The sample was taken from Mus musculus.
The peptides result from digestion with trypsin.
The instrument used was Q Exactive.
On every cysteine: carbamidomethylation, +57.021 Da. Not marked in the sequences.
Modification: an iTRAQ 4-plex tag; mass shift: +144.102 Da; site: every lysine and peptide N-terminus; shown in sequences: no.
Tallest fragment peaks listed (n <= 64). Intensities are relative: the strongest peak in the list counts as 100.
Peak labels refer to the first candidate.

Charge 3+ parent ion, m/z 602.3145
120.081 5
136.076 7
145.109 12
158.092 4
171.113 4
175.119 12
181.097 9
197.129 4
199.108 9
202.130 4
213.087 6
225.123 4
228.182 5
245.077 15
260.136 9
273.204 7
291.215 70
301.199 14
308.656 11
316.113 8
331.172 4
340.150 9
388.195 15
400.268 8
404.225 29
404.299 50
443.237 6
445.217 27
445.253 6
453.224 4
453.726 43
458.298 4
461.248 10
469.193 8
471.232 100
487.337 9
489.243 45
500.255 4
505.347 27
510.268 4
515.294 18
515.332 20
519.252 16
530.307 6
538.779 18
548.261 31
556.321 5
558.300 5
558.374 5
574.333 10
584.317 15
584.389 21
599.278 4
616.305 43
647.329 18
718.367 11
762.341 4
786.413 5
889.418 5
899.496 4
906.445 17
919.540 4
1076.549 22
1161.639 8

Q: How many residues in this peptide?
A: 15 residues in total.

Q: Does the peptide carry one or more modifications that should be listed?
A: No modifications to list.

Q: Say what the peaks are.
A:
m/z 120.08: immonium F
m/z 145.11: cleaved tag
m/z 158.09: y1-NH3+
m/z 175.12: y1+
m/z 308.66: y6++
m/z 404.23: y4+
m/z 445.22: b6-NH3++
m/z 453.73: b6++
m/z 510.27: b7++
m/z 519.25: y5+
m/z 538.78: b8++
m/z 599.28: y6-NH3+
m/z 616.31: y6+
m/z 786.41: y8+
m/z 889.42: b6-NH3+
m/z 899.50: y9+
m/z 906.45: b6+
m/z 1076.55: b8+

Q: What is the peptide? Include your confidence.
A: FDREVDIGIPDATGR
Match confidence: confident

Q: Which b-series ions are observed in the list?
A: b6, b7 and b8.